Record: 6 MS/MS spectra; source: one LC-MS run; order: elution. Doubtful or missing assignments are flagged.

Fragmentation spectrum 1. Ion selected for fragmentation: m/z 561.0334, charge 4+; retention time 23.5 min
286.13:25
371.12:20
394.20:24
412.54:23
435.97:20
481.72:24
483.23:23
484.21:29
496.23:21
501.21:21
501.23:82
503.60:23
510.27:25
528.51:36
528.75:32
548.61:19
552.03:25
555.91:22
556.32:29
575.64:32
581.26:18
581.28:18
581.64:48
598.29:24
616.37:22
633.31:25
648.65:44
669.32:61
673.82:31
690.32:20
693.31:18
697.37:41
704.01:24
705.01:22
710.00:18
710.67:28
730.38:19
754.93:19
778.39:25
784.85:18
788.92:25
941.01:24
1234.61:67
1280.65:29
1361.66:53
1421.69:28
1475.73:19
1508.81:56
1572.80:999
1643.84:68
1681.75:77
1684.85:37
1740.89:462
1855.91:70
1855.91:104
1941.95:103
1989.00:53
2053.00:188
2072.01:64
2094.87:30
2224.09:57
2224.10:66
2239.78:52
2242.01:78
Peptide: LGQSDPAPLQHQM[Oxidation]DIYQKR
Posterior probability: 0.90
Peak labels:
ion	m/z
y9	1234.61
y11	1475.73
y12	1572.80
y13	1643.84
y13+++	548.61
y14	1740.89
y15	1855.91
y18+++	710.00
b5	501.23
b6	598.29
b7	669.32
y12-CH4SO	1508.81
y12-NH3++	778.39
y17-H2O	2053.00
b5-H2O	483.23
b5-NH3	484.21
b6-NH3	581.26

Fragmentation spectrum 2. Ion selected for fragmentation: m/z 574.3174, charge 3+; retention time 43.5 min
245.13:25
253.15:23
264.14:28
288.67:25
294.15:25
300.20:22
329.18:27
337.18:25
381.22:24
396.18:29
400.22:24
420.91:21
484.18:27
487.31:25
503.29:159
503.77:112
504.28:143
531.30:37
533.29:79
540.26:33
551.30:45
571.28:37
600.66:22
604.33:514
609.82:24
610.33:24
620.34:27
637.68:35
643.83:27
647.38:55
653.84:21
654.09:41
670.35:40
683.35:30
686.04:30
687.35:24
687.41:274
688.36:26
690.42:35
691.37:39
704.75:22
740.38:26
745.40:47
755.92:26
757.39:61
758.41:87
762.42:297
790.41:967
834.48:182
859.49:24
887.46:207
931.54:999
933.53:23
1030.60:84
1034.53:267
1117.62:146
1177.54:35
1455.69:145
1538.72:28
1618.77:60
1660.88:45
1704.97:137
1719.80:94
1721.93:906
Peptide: AARPHAWPFIASLQR
Posterior probability: 0.90
Peak labels:
ion	m/z
y4	503.29
y6	687.41
y7	834.48
y8	931.54
y9	1117.62
b5	533.29
b6	604.33
b7	790.41
b8	887.46
b9	1034.53
b11++	609.82
b6-NH3++	294.15
a7	762.42
internal-PF	245.13
internal-SLQ	329.18
b11++ isotope	610.33

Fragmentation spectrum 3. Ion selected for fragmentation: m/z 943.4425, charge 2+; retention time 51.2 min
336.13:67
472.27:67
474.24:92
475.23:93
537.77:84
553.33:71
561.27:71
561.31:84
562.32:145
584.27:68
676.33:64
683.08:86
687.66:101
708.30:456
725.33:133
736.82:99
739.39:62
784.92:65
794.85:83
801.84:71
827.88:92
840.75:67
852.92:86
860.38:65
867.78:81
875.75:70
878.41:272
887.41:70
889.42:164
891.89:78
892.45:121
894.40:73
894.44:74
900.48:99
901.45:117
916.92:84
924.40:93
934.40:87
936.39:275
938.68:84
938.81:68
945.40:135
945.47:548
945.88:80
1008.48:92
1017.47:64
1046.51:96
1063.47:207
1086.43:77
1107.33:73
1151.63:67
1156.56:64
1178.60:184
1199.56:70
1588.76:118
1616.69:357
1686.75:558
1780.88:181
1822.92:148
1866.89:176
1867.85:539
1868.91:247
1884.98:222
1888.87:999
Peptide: VVASGFDFANGISM[Oxidation]SPDR
Posterior probability: 0.90
Peak labels:
ion	m/z
y6	708.30
y8	878.41
y10	1063.47
y13++	736.82
y15	1616.69
b6	561.31
b7	676.33
b9	894.44
b10	1008.48
b12	1178.60
y8-H2O	860.38

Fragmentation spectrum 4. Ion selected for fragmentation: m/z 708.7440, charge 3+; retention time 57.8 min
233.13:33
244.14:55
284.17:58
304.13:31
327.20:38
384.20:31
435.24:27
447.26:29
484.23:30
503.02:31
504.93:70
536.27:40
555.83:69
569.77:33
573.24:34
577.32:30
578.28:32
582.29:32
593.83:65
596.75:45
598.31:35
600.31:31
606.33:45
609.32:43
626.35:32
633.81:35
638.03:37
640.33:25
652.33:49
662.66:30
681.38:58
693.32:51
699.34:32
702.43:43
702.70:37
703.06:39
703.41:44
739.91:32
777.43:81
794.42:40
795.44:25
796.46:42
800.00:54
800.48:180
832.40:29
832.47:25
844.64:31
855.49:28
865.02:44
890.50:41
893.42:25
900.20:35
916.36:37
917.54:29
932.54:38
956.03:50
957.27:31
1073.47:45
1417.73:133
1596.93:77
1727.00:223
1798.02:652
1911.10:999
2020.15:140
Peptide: NVIAETIRGQAGIVLQNTVK
Posterior probability: 0.90
Peak labels:
ion	m/z
y6	702.43
y16	1727.00
y17	1798.02
y18	1911.10
b3	327.20
b11++	577.32
b16++	832.47
y16-NH3++	855.49
y17-H2O++	890.50
b14-NH3++	703.41
precursor-NH3+++	703.06

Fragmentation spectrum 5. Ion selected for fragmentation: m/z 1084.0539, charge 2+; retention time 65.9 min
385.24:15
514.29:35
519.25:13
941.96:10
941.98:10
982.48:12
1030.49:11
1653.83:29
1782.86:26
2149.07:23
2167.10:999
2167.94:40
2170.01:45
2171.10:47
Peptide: VSVVEPGNFIAATSLYGGTER
Posterior probability: 0.60
Peak labels:
ion	m/z
y5	519.25
y16	1653.83
y17	1782.86
b4	385.24
b5	514.29
y19-NH3++	982.48
precursor	2167.10

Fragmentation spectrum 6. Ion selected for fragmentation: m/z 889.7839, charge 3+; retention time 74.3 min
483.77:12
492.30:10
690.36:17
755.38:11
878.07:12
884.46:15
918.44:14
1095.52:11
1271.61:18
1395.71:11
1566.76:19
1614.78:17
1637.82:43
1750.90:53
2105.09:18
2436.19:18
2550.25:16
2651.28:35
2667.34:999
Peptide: ALKAPQDELSPASSGNAIYDFFIGR
Posterior probability: 0.90
Peak labels:
ion	m/z
y4	492.30
y15	1614.78
b9++	483.77
b14	1395.71
b16	1566.76
b17	1637.82
b18	1750.90
b23	2436.19
precursor	2667.34

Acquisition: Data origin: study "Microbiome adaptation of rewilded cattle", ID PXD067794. The origin of the sample is Bos taurus. Conditions of this sample: material: feces; setting: rewilded free-ranging herd, forest and coastal foraging; extract: microbial cell protein, in-gel tryptic digest. Proteolysis was carried out with trypsin. The data come from timsTOF Pro.